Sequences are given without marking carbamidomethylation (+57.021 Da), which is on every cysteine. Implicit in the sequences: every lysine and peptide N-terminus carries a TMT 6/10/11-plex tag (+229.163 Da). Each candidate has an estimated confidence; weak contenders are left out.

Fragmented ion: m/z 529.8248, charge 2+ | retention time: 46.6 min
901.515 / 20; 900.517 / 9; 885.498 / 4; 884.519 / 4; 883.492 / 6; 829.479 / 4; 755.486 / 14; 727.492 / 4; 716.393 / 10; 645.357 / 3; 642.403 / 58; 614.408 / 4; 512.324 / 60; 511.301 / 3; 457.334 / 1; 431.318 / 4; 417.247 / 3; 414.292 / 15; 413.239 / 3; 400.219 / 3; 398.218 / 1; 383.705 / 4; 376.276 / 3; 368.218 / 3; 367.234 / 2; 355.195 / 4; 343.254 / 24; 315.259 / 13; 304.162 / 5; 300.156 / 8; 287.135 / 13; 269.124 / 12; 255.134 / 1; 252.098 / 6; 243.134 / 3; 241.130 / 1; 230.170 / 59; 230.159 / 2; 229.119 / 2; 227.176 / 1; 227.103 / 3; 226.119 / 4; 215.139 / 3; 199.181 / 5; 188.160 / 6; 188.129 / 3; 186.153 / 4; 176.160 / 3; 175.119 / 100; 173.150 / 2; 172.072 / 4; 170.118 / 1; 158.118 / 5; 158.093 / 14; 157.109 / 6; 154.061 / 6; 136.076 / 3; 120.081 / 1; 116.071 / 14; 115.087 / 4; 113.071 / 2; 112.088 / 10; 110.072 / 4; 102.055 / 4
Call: LADLIER [85%] or IADIIER [5%]
Mass alone cannot separate the I and L versions.
PTMs: only the fixed ones
Theoretical neutral mass: 1057.6334 Da
Backbone bonds with an ion: 5 of 6
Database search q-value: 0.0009
Observed mass: 1057.635 Da
Stretches of unproven order: D3-L4
Matched peaks under the best match: 102.055 is E immonium; 112.088 is R-NH3 immonium; 157.109 is y1-H2O; 158.093 is y1-NH3; 175.119 is y1; 199.181 is internal-LI-CO; 215.139 is internal-IE-CO; 227.176 is internal-LI; 229.119 is internal-DL; 230.170 is whole tag; 243.134 is internal-IE; 287.135 is y2-NH3; 300.156 is internal-ADL; 304.162 is y2; 315.259 is a1; 343.254 is b1; 400.219 is y3-NH3; 413.239 is internal-ADLI; 414.292 is b2; 417.247 is y3; 512.324 is y4-H2O; 614.408 is a4; 642.403 is b4; 645.357 is y5; 716.393 is y6; 727.492 is a5; 755.486 is b5

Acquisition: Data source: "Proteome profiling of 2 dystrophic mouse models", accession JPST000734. In terms of species, the sample is from Mus musculus. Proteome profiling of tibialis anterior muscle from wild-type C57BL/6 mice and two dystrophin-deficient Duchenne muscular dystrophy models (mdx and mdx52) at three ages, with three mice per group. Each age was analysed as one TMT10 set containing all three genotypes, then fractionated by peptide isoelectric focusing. Sample conditions: strain: C57BL/6 background; material: tibialis anterior muscle; health: mixed: healthy and Duchenne muscular dystrophy models; time: 80 weeks of age; multiplexed genotypes: wild type, mdx, mdx52 (3 mice each); fraction: IEF fraction 48. Proteolysis: trypsin. Acquired on Q Exactive with HCD.